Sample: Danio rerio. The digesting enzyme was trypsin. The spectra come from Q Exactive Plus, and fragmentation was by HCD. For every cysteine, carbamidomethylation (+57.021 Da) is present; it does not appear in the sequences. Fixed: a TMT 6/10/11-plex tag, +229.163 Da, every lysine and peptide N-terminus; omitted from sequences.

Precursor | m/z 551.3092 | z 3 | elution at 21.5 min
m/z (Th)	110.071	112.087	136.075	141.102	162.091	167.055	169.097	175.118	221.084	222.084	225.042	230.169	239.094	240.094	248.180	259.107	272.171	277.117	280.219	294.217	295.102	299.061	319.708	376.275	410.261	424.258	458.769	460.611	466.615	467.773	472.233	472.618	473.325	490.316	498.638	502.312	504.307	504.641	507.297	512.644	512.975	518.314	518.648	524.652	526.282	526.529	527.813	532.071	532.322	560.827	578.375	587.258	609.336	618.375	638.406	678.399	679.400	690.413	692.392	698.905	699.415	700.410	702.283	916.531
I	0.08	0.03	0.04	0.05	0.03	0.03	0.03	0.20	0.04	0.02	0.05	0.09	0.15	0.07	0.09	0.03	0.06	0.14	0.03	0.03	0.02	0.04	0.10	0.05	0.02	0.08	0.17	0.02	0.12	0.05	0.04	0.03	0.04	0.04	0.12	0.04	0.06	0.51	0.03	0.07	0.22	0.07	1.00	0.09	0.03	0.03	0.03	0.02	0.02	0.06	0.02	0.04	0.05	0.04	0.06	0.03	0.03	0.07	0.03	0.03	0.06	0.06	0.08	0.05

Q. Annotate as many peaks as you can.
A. 175.118 y1, 638.406 y5, 319.708 y5(2+), 294.217 b1(2+), 424.258 b3(2+), 916.531 b4-H3PO4, 458.769 b4-H3PO4(2+), 507.297 b5-H3PO4(2+), 690.413 b8-H3PO4(2+), 518.648 prec-H3PO4(3+), 112.087 imm. R-NH3, 230.169 whole tag

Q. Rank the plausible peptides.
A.
1) KMES[Phospho]PPIRR: 99%